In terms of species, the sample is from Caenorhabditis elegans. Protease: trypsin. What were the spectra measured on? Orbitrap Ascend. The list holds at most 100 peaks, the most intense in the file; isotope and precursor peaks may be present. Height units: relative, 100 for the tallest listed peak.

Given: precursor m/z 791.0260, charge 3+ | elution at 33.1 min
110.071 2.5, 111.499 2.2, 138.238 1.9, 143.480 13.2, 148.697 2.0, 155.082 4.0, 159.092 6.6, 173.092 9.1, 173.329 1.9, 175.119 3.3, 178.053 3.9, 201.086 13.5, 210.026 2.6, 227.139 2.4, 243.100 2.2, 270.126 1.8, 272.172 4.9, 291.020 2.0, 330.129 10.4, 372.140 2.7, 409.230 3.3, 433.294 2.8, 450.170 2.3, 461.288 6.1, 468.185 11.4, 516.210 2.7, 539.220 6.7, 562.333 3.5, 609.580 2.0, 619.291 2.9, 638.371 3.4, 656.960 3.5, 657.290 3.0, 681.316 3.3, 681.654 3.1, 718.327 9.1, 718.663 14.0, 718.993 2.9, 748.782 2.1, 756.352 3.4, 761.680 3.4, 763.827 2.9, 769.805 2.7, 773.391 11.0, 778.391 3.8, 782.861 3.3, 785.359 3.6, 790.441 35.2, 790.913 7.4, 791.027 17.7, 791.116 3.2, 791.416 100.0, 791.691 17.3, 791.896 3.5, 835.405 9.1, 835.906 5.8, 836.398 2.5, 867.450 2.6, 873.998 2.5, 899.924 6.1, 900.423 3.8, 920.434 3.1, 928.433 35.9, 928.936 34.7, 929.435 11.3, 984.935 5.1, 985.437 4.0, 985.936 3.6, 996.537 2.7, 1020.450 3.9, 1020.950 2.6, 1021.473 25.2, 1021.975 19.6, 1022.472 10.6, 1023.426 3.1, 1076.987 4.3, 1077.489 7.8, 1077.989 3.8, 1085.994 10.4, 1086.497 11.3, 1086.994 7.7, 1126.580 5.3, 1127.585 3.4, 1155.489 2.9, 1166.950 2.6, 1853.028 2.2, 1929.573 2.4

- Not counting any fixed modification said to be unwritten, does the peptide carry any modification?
  The answer is no.

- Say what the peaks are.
  y1 +R 175.119, y2 +P 272.172, y3 +H 409.230, y5 +TK 638.371, y7 +ND 867.450, y9 +MK 1126.580, y14 2+ 835.405, y15 2+ +E 899.924, y16 2+ +G 928.433, y17 2+ +W 1021.473, y17 3+ 681.316, y18 2+ +E 1085.994, b2 +AE 201.086, b3 +E 330.129, b4 +W 516.210, y18-H2O 2+ 1076.987, y18-NH3 2+ 1077.489, a2 173.092, precursor 3+ 791.027, immonium H 110.071, immonium W 159.092, y17 3+ 13C 681.654, y14 2+ 13C 835.906, y15 2+ 13C 900.423, y16 2+ 13C 928.936, y16 2+ 13C2 929.435, y17 2+ 13C 1021.975, y17 2+ 13C2 1022.472, y18-NH3 2+ 13C 1077.989, y18 2+ 13C 1086.497, y18 2+ 13C2 1086.994, y9 13C 1127.585

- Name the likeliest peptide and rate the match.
  AEEWGEDDEAIMKNDTKHPR (high)